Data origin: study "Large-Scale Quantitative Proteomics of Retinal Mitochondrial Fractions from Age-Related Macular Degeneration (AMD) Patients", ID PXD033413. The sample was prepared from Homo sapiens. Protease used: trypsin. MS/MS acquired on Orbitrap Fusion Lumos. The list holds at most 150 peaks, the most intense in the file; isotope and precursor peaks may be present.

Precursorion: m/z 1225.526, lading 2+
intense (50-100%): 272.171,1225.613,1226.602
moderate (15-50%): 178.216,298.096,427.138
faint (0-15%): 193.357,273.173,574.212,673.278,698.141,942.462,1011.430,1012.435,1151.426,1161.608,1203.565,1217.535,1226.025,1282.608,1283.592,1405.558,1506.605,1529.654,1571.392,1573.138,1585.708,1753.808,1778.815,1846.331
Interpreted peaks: 272.171 y2, 942.462 y9, 1282.608 y13, 1529.654 y15, 298.096 b2, 427.138 b3, 574.212 b4, 673.278 b5, 273.173 y2 13C
Proposed sequence: C[Carbamidomethyl]HEFVTFSC[Carbamidomethyl]PGADKGPASDDPR
P(correct): 90%
Modified residues: carbamidomethylation on C1 and carbamidomethylation on C9
Elemental formula: C103H152N30O36S2
Explained intensity: 37%
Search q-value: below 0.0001
Protein's organism: Homo sapiens
Precursor neutral mass: 2449.037 Da
Order taken from the database: C1-H2, T6-F7, S8-C9, P10-D13, K14-D20, P21-R22